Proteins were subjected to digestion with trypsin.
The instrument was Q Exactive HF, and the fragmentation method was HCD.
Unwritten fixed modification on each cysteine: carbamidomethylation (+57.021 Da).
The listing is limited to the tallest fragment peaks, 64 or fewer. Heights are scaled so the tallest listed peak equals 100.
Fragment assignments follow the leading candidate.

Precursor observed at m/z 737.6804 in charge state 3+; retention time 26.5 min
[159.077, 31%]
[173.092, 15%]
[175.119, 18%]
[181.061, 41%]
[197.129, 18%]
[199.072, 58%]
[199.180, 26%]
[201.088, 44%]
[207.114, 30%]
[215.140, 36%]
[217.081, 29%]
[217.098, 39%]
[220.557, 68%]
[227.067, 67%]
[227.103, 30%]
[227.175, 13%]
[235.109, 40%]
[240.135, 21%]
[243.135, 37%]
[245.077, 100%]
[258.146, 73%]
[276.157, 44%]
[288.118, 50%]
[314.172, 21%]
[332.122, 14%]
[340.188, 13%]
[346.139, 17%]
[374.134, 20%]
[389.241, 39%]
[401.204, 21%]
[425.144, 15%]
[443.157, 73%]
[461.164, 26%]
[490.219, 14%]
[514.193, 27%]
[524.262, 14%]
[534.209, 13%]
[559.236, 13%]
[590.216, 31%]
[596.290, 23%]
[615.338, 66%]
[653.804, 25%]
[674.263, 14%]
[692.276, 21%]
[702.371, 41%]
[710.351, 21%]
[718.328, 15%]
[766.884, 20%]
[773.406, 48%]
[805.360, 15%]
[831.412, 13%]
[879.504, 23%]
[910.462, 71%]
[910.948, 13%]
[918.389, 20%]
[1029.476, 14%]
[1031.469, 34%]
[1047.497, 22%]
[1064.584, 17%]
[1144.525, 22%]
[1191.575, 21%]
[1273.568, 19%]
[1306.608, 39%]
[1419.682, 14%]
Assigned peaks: 276.157 y2 +EK, 389.241 y3 +I, 615.338 y5 +PE, 702.371 y6 +S, 773.406 y7 +A, 910.462 y8 +H, 524.262 y9^2 +H, 1191.575 y11 +SG, 596.290 y11^2, 1306.608 y12 +D, 653.804 y12^2, 1419.682 y13 +I, 710.351 y13^2, 766.884 y14^2 +L, 831.412 y15^2 +E, 245.077 b2 +ED, 258.146 y2-18, 227.067 b2-18, 374.134 b3-18, 461.164 b4-18, 217.081 a2, 159.077 SA internal, 173.092 AE-28 internal, 199.180 LI-28 internal, 201.088 AE internal, 207.114 FS-28 internal, 215.140 EL-28 internal, 217.098 FS-18 internal, 227.103 PE internal, 227.175 LI internal, 235.109 FS internal, 243.135 EL internal, 288.118 SAE internal, 314.172 AEL internal, 340.188 PEI internal, 401.204 SAEL internal
Top hit: EDFSAELIDSGHHASPEIEK
Confidence: confident
Could also be: nothing close
Calculated monoisotopic mass: 2210.0128 Da | Bonds covered: 13 of 19 | Peptide ends: one end was not made by the enzyme | Order not shown by the fragments: E1-D2, F3-A5, S10-G11, P16-E17, E19-K20